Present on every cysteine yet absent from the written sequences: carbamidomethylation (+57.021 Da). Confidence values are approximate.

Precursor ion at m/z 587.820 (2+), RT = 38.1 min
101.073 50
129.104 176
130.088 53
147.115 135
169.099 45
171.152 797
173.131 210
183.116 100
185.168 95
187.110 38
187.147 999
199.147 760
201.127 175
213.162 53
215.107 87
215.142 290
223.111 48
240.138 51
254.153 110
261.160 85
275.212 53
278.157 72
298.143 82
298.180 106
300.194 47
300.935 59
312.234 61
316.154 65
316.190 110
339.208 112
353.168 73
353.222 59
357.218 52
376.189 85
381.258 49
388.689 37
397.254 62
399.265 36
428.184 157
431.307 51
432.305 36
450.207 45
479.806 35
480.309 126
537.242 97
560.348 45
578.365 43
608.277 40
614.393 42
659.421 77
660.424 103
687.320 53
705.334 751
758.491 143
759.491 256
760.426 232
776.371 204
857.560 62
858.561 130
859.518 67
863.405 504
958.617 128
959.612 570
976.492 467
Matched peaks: y(1)-H2O at 129.10, y(1)-NH3 at 130.09, y(1) at 147.12, AP internal at 169.10, a(2) at 171.15, IS-CO internal at 173.13, IS-H2O internal at 183.12, VI-CO internal at 185.17, b(2) at 199.15, IS internal at 201.13, VI internal at 213.16, APA internal at 240.14, y(2) at 278.16, VIS internal at 300.19, b(3) at 312.23, y(7) 2+ at 353.17, b(4)-H2O at 381.26, y(8) 2+ at 388.69, b(4) at 399.27, PASGD internal at 428.18, y(4) at 450.21, y(5) at 537.24, y(6) at 608.28, y(7)-H2O at 687.32, y(7) at 705.33, y(8) at 776.37, y(9) at 863.41, y(10) at 976.49
Best match: VVISAPASGDMK
Confidence: confident, 99%
Alternative assignments: nothing close
Intensity explained: 53%
Bond coverage: 9 of 11
Observed mass: 1173.625 Da
Another precursor seems to contribute: TITVVVEGVKK (2+), giving b(2) at 215.14, y(2) at 275.21, b(3) at 316.19, y(4) at 431.31, y(5) at 560.35, y(6) at 659.42, y(7) at 758.49, y(8) at 857.56

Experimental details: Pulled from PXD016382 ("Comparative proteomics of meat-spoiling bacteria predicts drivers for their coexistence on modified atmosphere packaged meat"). Sample details: material: bacterial cells; medium: meat simulation medium; time: exponential growth phase. The digestion used trypsin. Mass spectrometer Q Exactive HF-X, fragmentation HCD.